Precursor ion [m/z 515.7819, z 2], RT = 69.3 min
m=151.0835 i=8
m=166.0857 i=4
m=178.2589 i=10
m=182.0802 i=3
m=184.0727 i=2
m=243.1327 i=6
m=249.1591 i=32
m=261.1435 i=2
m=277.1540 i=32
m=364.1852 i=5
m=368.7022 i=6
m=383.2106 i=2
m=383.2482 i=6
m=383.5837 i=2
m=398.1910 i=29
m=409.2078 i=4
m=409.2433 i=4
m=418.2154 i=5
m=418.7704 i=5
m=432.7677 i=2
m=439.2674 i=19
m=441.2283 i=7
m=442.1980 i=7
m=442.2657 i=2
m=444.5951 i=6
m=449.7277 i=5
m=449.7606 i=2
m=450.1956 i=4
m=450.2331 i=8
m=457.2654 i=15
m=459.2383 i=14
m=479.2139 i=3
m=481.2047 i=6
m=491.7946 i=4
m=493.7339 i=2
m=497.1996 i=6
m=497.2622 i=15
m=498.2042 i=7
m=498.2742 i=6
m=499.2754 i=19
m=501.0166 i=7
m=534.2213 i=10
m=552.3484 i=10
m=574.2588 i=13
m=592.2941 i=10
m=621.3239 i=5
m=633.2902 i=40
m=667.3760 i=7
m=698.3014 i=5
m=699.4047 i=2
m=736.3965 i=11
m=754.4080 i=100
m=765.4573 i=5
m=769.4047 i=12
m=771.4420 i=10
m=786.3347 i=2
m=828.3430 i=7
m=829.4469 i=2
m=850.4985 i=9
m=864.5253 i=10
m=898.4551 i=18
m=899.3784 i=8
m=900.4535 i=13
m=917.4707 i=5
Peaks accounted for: 439.2674 (y4), 552.3484 (y5 +I), 667.3760 (y6 +D), 754.4080 (y7 +S), 917.4707 (y8 +Y), 459.2383 (y8 2+), 277.1540 (b2 +LY), 364.1852 (b3 +S), 479.2139 (b4 +D), 592.2941 (b5 +I), 450.2331 (b8 2+ +GHL), 736.3965 (y7-H2O), 368.7022 (y7-H2O 2+), 441.2283 (b8-H2O 2+), 249.1591 (a2)
Proposed peptide: LYSDIGHLL
Est. probability: 0.99
Molecular formula: C48H75N11O14; Calculated mass: 1029.5495 Da; Precursor mass error: -0.2 ppm; Bonds covered: 6 of 8; Protein: Sestrin-3 (SESN3, P58005); Order not shown by the fragments: G6-L8

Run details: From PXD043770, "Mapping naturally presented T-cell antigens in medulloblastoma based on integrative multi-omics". Taxonomy: Homo sapiens. Conditions of this sample: material: brain tumor tissue; clinical group: medulloblastoma; extract: HLA class I immunoprecipitation (W6/32). The peptides were not produced by a protease digestion step. The fragmentation method was CID, and the measurements were made on Orbitrap Fusion Lumos.